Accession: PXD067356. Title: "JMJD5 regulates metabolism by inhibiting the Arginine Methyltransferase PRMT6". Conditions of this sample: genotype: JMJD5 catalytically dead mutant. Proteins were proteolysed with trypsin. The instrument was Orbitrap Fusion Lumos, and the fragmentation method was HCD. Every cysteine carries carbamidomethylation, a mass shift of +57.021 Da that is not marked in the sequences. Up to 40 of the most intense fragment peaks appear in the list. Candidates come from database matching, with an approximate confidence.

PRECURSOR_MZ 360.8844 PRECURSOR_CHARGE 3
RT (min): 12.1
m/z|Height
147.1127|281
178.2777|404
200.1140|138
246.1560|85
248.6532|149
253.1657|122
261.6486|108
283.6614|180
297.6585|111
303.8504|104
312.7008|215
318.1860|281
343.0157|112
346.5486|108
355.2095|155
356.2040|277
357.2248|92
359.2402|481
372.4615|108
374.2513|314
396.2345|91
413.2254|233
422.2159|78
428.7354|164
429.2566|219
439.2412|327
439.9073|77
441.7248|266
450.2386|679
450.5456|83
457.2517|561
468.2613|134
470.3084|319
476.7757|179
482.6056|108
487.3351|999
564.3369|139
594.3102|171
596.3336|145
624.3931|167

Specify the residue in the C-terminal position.
K = lysine.

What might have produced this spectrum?
  (+43.01)-RVGTHIRAK - strong, 85%

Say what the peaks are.
mz,ion
147.1127,y1
200.1140,b1
297.6585,b5++
312.7008,y5++
355.2095,precursor-NH3+++
356.2040,b3
357.2248,y3-NH3
374.2513,y3
429.2566,a4
439.2412,b4-H2O
457.2517,b4
470.3084,y4-NH3
487.3351,y4
594.3102,b5
624.3931,y5